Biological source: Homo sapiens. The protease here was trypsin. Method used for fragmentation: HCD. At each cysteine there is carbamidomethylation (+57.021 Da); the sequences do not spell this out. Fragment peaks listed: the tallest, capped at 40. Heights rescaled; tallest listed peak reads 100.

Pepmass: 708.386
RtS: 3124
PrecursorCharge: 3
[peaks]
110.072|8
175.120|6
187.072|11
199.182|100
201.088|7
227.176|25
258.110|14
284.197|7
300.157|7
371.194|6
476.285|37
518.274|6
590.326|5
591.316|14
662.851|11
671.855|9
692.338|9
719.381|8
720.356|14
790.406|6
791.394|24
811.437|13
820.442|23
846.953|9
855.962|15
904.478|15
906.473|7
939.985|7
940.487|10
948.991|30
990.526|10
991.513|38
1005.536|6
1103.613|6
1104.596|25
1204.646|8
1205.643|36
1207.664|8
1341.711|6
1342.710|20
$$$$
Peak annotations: 175.12 = y1 | 476.29 = y4 | 591.32 = y5 | 720.36 = y6 | 791.39 = y7 | 904.48 = y8 | 991.51 = y9 | 1104.60 = y10 | 1205.64 = y11 | 1342.71 = y12 | 671.86 = y12²⁺ | 820.44 = y15²⁺ | 855.96 = y16²⁺ | 948.99 = y18²⁺ | 1005.54 = y19²⁺ | 227.18 = b2 | 284.20 = b3 | 662.85 = y12-H2O²⁺ | 811.44 = y15-H2O²⁺ | 846.95 = y16-H2O²⁺ | 939.99 = y18-H2O²⁺ | 940.49 = y18-NH3²⁺ | 199.18 = a2 | 187.07 = internal GE | 201.09 = internal EA | 258.11 = internal GEA | 300.16 = internal LGE | 371.19 = internal LGEA | 110.07 = imm(H)
Shortlist:
  LLGEAPSLHTLSLAEN(deam)SLTR, almost certain, 99%
Bonds covered: 15 of 19
Observed mass: 2122.136 Da
Order not shown by the fragments: P6-L8, S17-T19